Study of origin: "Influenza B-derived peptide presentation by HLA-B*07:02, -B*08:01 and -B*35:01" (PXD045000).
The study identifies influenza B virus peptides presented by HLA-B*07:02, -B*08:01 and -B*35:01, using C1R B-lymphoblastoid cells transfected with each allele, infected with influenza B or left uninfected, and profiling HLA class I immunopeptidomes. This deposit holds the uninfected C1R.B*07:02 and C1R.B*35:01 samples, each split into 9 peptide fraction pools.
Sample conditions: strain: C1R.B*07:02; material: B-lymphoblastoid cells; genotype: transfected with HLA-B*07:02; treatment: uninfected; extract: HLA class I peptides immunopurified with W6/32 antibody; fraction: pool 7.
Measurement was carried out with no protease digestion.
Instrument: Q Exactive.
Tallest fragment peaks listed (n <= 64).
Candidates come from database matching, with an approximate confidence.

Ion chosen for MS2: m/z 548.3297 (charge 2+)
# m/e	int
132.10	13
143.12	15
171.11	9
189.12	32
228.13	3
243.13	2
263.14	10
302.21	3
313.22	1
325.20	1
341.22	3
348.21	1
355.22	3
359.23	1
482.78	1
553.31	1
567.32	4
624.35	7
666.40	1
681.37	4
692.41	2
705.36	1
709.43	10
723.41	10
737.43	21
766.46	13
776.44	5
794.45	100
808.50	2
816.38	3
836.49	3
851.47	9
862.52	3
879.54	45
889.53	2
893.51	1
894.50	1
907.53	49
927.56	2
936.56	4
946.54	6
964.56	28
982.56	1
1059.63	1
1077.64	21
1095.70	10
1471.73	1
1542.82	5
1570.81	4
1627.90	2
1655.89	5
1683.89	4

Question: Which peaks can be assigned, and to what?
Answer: 132.10 -> y1 +L, 189.12 -> y2 +G, 302.21 -> y3 +L, 359.23 -> y4 +G, 927.56 -> y9, 325.20 -> b3 +APR, 567.32 -> b5 +EL, 624.35 -> b6 +G, 737.43 -> b7 +L, 794.45 -> b8 +G, 907.53 -> b9 +L, 964.56 -> b10 +G, 482.78 -> b10++, 171.11 -> y2-H2O, 341.22 -> y4-H2O, 776.44 -> b8-H2O, 889.53 -> b9-H2O, 946.54 -> b10-H2O, 709.43 -> a7, 766.46 -> a8, 879.54 -> a9, 936.56 -> a10, 228.13 -> internal GLG, 243.13 -> internal EL, 553.31 -> internal PRELG, 666.40 -> internal PRELGL

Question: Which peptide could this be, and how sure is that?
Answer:
1) APRELGLGLGL (confidence 0.99)

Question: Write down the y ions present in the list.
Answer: y1, y2, y3, y4 and y9.

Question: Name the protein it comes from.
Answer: RNA-binding protein 42 (RBM42, Q9BTD8), residues 233 to 243.